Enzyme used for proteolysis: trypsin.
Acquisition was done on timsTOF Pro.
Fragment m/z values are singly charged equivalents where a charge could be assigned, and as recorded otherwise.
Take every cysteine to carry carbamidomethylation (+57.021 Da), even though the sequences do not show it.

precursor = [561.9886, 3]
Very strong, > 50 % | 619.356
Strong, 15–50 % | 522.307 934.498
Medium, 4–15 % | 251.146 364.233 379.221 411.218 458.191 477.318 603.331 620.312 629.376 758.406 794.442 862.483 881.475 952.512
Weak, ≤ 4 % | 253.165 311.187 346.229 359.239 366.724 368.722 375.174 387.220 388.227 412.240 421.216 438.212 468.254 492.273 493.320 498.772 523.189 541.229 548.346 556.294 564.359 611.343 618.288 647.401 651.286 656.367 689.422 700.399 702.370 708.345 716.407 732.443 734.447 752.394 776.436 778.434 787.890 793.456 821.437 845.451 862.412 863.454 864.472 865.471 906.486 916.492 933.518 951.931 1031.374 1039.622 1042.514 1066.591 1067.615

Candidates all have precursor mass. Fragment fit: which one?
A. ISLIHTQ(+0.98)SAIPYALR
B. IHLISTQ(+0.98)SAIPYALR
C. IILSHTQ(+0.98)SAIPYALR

IHLISTQ(+0.98)SAIPYALR, choice B.

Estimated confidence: good
Fragment assignments:
m/z 359.239: y3
m/z 522.307: y4
m/z 619.356: y5
m/z 732.443: y6
m/z 366.724: y6(2+)
m/z 251.146: b2
m/z 364.233: b3
m/z 477.318: b4
m/z 564.359: b5
m/z 794.442: b7
m/z 881.475: b8
m/z 952.512: b9
m/z 346.229: b3-H2O
m/z 776.436: b7-H2O
m/z 863.454: b8-H2O
m/z 934.498: b9-H2O
m/z 468.254: b9-NH3(2+)